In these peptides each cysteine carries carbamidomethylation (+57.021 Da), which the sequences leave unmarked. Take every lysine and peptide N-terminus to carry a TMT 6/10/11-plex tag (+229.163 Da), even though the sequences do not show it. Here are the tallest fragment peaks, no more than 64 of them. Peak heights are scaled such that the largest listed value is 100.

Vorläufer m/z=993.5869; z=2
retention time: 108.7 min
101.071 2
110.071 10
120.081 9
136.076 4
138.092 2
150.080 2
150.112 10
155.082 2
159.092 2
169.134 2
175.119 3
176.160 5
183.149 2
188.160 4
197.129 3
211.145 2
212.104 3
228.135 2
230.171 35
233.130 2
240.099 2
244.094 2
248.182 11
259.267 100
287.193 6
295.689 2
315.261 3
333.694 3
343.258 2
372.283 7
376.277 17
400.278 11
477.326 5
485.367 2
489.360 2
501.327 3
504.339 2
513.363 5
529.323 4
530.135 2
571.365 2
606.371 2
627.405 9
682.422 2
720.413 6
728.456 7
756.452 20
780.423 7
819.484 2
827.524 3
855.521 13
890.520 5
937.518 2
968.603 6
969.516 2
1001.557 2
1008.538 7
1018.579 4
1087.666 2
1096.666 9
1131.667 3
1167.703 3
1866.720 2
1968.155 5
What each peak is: 376.277 [y1 +K], 477.326 [y2 +T], 606.371 [y3 +E], 720.413 [y4 +N], 819.484 [y5 +V], 890.520 [y6 +A], 1018.579 [y7 +Q], 1131.667 [y8 +L], 287.193 [b1 +G], 400.278 [b2 +L], 513.363 [b3 +L], 627.405 [b4 +N], 756.452 [b5 +E], 855.521 [b6 +V], 968.603 [b7 +L], 1096.666 [b8 +Q], 1167.703 [b9 +A], 1001.557 [y7-NH3], 372.283 [a2], 485.367 [a3], 728.456 [a5], 827.524 [a6], 101.071 [immonium Q], 230.171 [cleaved tag]
Candidates:
1. GLLNEVLQAVNETK, probability 99%
Formula: C82[13C]8H154N20[15N]2O27; Precursor mass error: +1.5 ppm; Bond coverage: 13 of 13; Protein match: GTP pyrophosphokinase (relA, O54408)

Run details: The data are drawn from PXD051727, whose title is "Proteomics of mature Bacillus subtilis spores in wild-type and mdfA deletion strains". The sample analysed here came from Bacillus subtilis PY79. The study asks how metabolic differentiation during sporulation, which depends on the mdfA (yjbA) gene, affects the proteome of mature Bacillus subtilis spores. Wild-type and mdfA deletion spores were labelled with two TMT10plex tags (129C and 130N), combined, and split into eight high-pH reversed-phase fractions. Recorded for this sample: strain: PY79; material: mature spores; extract: high pH reversed-phase peptide fraction; fraction: 6. Protein cleavage by trypsin. MS instrument: Orbitrap Fusion.